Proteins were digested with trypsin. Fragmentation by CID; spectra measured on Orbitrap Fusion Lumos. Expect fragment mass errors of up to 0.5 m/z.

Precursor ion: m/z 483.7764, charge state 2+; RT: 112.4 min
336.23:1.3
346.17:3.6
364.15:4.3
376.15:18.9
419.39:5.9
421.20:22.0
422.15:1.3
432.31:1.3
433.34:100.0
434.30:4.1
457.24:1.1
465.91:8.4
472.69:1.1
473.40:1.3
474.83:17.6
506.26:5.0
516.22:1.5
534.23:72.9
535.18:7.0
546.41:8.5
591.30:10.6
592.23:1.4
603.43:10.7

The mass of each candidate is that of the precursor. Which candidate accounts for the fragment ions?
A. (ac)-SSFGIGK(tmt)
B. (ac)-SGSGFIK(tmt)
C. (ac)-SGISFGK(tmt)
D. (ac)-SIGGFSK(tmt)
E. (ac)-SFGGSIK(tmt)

A, peptide (ac)-SSFGIGK(tmt). For the b and y ions, the match counts are 9 for A, 3 for B, 5 for C, 3 for D and 4 for E.

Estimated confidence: 0.99
Ion assignments: 346.17 [b(3)-H2O+], 364.15 [b(3)+], 376.15 [y(1)+ or y(5)++], 419.39 [y(6)++], 421.20 [b(4)+], 422.15 [b(4)+ isotope], 433.34 [y(2)+], 434.30 [y(2)+ isotope], 474.83 [parent-H2O++], 506.26 [a(5)+], 534.23 [b(5)+], 535.18 [b(5)+ isotope], 546.41 [y(3)+], 591.30 [b(6)+], 592.23 [b(6)+ isotope], 603.43 [y(4)+]